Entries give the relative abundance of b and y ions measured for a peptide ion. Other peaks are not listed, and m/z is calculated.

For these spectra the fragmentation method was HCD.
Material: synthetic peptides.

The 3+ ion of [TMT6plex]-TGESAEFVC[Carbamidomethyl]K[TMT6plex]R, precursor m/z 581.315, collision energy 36
{175.119, 390} (y1)
{266.692, 80} (y2²⁺)
{331.218, 140} (b1)
{346.707, 20} (y3²⁺)
{396.242, 70} (y4²⁺)
{469.776, 879} (y5²⁺)
{517.282, 250} (b3)
{534.297, 50} (y6²⁺)
{569.816, 70} (y7²⁺)
{604.314, 260} (b4)
{613.332, 340} (y8²⁺)
{677.853, 60} (y9²⁺)
{692.407, 110} (y3)
{706.364, 559} (y10²⁺)
{784.413, 509} (b10²⁺)
{791.476, 60} (y4)
{804.394, 999} (b6)
{938.544, 90} (y5)
{951.462, 310} (b7)
{1050.531, 140} (b8)
{1067.587, 70} (y6)
{1138.624, 20} (y7)
{1225.656, 20} (y8)

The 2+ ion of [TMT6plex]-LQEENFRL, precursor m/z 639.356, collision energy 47
{132.102, 60} (y1)
{288.203, 160} (y2)
{343.254, 999} (b1)
{435.271, 110} (y3)
{471.313, 869} (b2)
{549.314, 190} (y4)
{573.809, 20} (b7²⁺)
{600.355, 709} (b3)
{678.357, 120} (y5)
{729.398, 500} (b4)
{807.400, 50} (y6)
{843.441, 340} (b5)
{935.458, 130} (y7)

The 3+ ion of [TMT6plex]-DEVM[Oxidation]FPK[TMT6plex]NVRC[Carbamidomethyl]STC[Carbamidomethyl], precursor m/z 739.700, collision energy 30
{179.048, 999} (y1)
{280.096, 333} (y2)
{345.197, 999} (b1)
{474.240, 666} (b2)
{573.308, 666} (b3)
{675.845, 999} (y9²⁺)

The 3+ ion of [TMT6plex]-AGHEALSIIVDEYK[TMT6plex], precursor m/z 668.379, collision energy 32
{248.147, 42} (b3²⁺)
{312.669, 404} (b4²⁺)
{348.187, 999} (b5²⁺)
{376.276, 383} (y1)
{404.729, 659} (b6²⁺)
{448.245, 978} (b7²⁺)
{495.288, 128} (b3)
{504.787, 170} (b8²⁺)
{539.339, 489} (y2)
{561.329, 149} (b9²⁺)
{610.864, 21} (b10²⁺)
{624.330, 85} (b4)
{668.377, 765} (b11²⁺)
{695.367, 149} (b5)
{783.409, 850} (y4)
{808.451, 106} (b6)
{882.477, 723} (y5)
{895.484, 128} (b7)
{995.561, 340} (y6)
{1008.568, 106} (b8)
{1108.645, 42} (y7)
{1121.652, 42} (b9)
{1195.677, 64} (y8)

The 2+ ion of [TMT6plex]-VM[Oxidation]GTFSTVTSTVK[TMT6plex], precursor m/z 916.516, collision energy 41
{329.239, 729} (b1)
{376.276, 999} (y1)
{475.344, 360} (y2)
{476.274, 80} (b2)
{526.313, 60} (y8²⁺)
{533.295, 40} (b3)
{576.392, 270} (y3)
{634.343, 70} (b4)
{663.424, 420} (y4)
{764.472, 380} (y5)
{781.412, 60} (b5)
{863.540, 220} (y6)
{868.444, 50} (b6)
{964.588, 150} (y7)
{969.491, 50} (b7)
{1051.620, 90} (y8)
{1068.560, 20} (b8)
{1169.607, 10} (b9)
{1198.688, 130} (y9)
{1299.736, 20} (y10)
{1356.757, 50} (y11)

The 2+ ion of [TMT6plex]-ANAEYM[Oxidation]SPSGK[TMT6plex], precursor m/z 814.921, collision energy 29
{301.207, 416} (b1)
{376.276, 166} (y1)
{415.250, 250} (b2)
{433.297, 250} (y2)
{486.287, 333} (b3)
{615.330, 833} (b4)
{617.382, 999} (y4)
{704.414, 583} (y5)
{778.393, 500} (b5)
{851.449, 166} (y6)
{925.429, 166} (b6)
{1012.461, 250} (b7)
{1014.513, 250} (y7)
{1143.555, 83} (y8)
{1328.635, 83} (y10)

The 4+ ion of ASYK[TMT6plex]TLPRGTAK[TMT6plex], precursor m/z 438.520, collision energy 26
{159.076, 40} (b2)
{340.202, 40} (b4²⁺)
{376.276, 50} (y1)
{390.726, 20} (b5²⁺)
{429.772, 999} (y6²⁺)
{477.313, 270} (y9³⁺)
{486.314, 110} (y7²⁺)
{531.668, 360} (y10³⁺)
{536.837, 490} (y8²⁺)
{560.678, 150} (y11³⁺)
{679.398, 30} (b4)
{780.445, 10} (b5)

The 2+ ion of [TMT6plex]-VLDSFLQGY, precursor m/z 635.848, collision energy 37
{182.081, 210} (y1)
{239.103, 110} (y2)
{329.239, 100} (b1)
{367.161, 20} (y3)
{442.323, 70} (b2)
{557.350, 330} (b3)
{644.382, 659} (b4)
{791.450, 999} (b5)
{904.534, 250} (b6)
{1032.593, 50} (b7)
{1089.614, 20} (b8)

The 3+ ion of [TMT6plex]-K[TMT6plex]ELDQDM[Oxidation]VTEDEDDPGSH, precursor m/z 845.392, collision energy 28
{156.077, 280} (y1)
{243.109, 90} (y2)
{300.130, 30} (y3)
{358.739, 20} (b2²⁺)
{397.183, 999} (y4)
{472.794, 210} (b4²⁺)
{512.210, 70} (y5)
{587.428, 10} (b1)
{594.337, 180} (b6²⁺)
{627.237, 20} (y6)
{667.855, 100} (b7²⁺)
{717.389, 130} (b8²⁺)
{756.279, 20} (y7)
{767.913, 70} (b9²⁺)
{832.434, 70} (b10²⁺)
{871.306, 20} (y8)
{889.948, 140} (b11²⁺)
{944.582, 60} (b4)
{954.469, 30} (b12²⁺)
{1011.983, 120} (b13²⁺)
{1069.496, 749} (b14²⁺)
{1101.397, 50} (y10)
{1146.533, 20} (b16²⁺)
{1187.667, 40} (b6)
{1190.049, 70} (b17²⁺)